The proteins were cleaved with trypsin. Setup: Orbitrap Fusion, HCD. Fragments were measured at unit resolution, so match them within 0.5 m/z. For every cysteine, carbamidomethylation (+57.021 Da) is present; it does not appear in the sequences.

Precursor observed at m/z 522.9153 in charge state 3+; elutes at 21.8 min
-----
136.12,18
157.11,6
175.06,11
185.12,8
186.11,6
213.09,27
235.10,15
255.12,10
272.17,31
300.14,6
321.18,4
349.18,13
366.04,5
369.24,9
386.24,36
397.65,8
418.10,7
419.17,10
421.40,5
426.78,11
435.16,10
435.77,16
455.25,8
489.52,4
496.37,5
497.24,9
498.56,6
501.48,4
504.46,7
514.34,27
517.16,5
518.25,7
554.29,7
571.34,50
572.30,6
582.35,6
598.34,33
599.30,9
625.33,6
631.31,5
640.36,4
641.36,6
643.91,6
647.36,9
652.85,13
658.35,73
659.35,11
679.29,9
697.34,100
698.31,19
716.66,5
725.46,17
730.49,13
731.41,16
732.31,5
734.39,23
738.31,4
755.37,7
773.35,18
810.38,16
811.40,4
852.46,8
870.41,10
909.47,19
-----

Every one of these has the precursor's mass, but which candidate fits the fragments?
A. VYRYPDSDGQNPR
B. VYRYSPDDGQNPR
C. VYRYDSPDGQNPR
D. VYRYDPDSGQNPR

Candidate D. Matched b and y ions per candidate: 14 for A, 11 for B, 15 for C and 20 for D.

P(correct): 0.99
Ions assigned:
136.12 → imm. Y
157.11 → y1-18
175.06 → y1
235.10 → a2
255.12 → y2-17
272.17 → y2
349.18 → b5^2
369.24 → y3-17
386.24 → y3
397.65 → b6^2
419.17 → b3
426.78 → y8-18^2
435.77 → y8^2 or y11^3
455.25 → b7^2
496.37 → y4-18
497.24 → y4-17
514.34 → y4
518.25 → b9-18^2
571.34 → y5
572.30 → y5 iso1
582.35 → b4
640.36 → y6-18
641.36 → y6-17
652.85 → y11^2
658.35 → y6
659.35 → y6 iso1
679.29 → b5-18
697.34 → b5
698.31 → b5 iso1
725.46 → y12-18^2
734.39 → y12^2
755.37 → y7-18
773.35 → y7
870.41 → y8
909.47 → b7